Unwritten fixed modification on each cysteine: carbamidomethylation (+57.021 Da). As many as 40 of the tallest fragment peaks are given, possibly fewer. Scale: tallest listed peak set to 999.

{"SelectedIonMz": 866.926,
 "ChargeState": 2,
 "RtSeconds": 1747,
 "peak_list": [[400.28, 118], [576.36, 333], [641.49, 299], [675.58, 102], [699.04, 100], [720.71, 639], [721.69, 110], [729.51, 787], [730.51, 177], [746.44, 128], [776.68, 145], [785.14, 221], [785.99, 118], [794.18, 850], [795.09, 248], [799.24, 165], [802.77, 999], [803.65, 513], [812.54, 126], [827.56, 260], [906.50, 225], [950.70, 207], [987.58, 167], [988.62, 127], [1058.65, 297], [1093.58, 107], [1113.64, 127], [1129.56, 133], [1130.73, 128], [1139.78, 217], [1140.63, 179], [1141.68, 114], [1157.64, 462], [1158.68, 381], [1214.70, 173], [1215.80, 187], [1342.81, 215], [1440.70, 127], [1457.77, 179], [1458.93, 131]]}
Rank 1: ENRIQWCAVGKDEK
Certainty: near certain
Competing matches: n/a
Modifications: only the fixed ones | Molecular formula: C73H117N23O24S | Monoisotopic mass: 1731.8363 Da | Share of listed intensity explained: 62% | Bonds covered: 11 of 13 | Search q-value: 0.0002 | Neutral mass: 1731.837 Da
Peaks accounted for: y5 = 576.36, y6 = 675.58, y7 = 746.44, y8 = 906.50, y13++ = 802.77, b3 = 400.28, b5 = 641.49, b6 = 827.56, b7 = 987.58, b8 = 1058.65, b9 = 1157.64, b10 = 1214.70, b11 = 1342.81, b12 = 1457.77, b13++ = 794.18, b12-NH3 = 1440.70, b12++ or y7-NH3 = 729.51, b7 M+1 = 988.62, b9 M+1 = 1158.68, b12 M+1 = 1458.93

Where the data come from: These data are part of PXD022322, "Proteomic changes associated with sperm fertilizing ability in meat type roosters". Sampled organism(s): Gallus gallus. Experimental condition: material: spermatozoa. Protein digestion was performed with trypsin. Instrument | LTQ Orbitrap Velos. MS2 resolution: low (0.5 m/z tolerance).